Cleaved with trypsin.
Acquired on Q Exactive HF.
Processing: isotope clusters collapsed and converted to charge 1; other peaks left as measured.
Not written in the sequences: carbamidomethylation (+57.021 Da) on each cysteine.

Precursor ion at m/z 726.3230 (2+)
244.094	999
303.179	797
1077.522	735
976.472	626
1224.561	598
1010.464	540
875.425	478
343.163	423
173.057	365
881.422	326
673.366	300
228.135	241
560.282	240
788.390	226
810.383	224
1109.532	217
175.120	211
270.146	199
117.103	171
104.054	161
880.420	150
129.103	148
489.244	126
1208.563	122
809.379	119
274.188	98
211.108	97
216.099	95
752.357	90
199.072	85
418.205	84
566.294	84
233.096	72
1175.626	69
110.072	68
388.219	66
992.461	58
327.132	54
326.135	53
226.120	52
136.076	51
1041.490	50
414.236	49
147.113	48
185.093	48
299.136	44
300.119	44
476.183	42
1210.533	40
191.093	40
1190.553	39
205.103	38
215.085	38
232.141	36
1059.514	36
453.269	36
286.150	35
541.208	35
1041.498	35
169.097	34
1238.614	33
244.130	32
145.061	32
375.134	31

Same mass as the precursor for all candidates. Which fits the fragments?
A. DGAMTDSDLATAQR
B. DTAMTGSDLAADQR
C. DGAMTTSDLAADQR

The answer is DGAMTTSDLAADQR, option C.

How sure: 99%
Identified fragments: immonium M 104.054; a2 145.061; b2 173.057; y1 175.120; int. MT-28 205.103; int. MT-18 215.085; a3 216.099; int. MT 233.096; b3 244.094; y2-17 286.150; y2 303.179; b4 375.134; y3 418.205; b5 476.183; y4 489.244; y5 560.282; y6 673.366; y7 788.390; y8 875.425; y9 976.472; y10-18 1059.514; y10 1077.522; y11-18 1190.553; y11 1208.563